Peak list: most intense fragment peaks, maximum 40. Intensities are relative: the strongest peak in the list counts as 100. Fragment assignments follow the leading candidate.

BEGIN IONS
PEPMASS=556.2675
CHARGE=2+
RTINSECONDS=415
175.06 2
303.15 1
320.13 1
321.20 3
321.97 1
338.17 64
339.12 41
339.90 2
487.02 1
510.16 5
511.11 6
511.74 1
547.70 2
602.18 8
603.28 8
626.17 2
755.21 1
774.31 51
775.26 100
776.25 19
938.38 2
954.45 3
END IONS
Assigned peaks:
175.06: y1+
320.13: y2-H2O+
321.20: y2-NH3+
338.17: y2+
510.16: y4+
602.18: b3+
774.31: b5+
Match: (tmt)-QEDGDYR 0.98
PTMs: a TMT 6/10/11-plex tag on the N-terminus; Monoisotopic mass: 1110.5145 Da; Error: +5.4 ppm; Intensity explained: 41%; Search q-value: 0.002; Species: Escherichia coli

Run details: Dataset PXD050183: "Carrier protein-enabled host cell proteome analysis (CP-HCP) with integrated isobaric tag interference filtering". Organism(s): Escherichia coli. Sample details: strain: DH5-alpha; material: cell lysate digest; medium: LB broth. Proteins were digested with trypsin. Mass spectrometer Orbitrap Fusion, fragmentation CID. Expect fragment mass errors of up to 0.5 m/z.